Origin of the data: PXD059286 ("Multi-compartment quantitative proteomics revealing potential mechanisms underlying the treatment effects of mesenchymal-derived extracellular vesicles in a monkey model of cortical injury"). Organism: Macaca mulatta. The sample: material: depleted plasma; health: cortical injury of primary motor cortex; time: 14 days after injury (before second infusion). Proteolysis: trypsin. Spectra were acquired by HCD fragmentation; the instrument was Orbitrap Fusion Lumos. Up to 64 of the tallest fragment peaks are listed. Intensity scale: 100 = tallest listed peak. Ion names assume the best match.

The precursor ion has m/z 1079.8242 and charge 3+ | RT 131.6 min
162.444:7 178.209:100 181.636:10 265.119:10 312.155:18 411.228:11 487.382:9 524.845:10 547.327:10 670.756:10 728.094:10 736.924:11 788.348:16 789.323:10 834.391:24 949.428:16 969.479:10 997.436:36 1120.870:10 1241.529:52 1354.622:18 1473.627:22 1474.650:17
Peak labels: 547.327 y5+ | 834.391 y8+ | 949.428 y9+ | 1241.529 y11+ | 1354.622 y12+ | 265.119 b2+ | 997.436 b8+ | 1473.627 b12+ | 312.155 int(DPV) | 411.228 int(PVDV)
Sequences that fit: {"TYIYDHGFPYTDPVDVLYEDGDDTVATR": "good, 90%"}
Calculated mass: 3236.4462 Da | Precursor mass error: +1.4 ppm | Matched intensity: 49% | Backbone bonds with an ion: 8 of 27 | Neutral mass: 3236.451 Da | Order not fixed by the main ion series: T1-Y2, I3-F8, P9-D12, P13-V16, Y18-E19, G21-D23, T24-R28